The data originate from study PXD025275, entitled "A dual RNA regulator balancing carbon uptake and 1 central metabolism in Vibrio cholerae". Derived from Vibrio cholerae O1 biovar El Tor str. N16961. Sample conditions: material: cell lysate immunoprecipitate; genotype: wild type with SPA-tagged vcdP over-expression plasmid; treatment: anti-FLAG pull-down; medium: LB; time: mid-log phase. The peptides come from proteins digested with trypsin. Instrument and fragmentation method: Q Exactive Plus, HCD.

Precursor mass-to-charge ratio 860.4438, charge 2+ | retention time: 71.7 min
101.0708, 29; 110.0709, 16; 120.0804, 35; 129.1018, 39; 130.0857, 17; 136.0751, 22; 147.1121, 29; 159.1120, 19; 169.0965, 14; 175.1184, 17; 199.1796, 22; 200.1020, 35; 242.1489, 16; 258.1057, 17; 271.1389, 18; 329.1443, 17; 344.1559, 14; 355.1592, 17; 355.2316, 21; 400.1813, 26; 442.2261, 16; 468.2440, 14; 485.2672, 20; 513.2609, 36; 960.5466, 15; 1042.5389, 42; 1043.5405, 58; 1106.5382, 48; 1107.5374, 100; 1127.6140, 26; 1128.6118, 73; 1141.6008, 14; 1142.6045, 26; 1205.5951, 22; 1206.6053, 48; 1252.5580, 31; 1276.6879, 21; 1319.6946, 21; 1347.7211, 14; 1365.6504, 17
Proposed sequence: ILQLTDDGFENDVIK 0.60
Observed mass: 1718.873 Da
Ion assignments: y1-18 = 129.1018 | Imm-F = 120.0804 | y11 = 1252.5580 | y1 = 147.1121 | Imm-Q = 101.0708 | a2 = 199.1796 | b3 = 355.2316 | y1-17 = 130.0857 | y12 = 1365.6504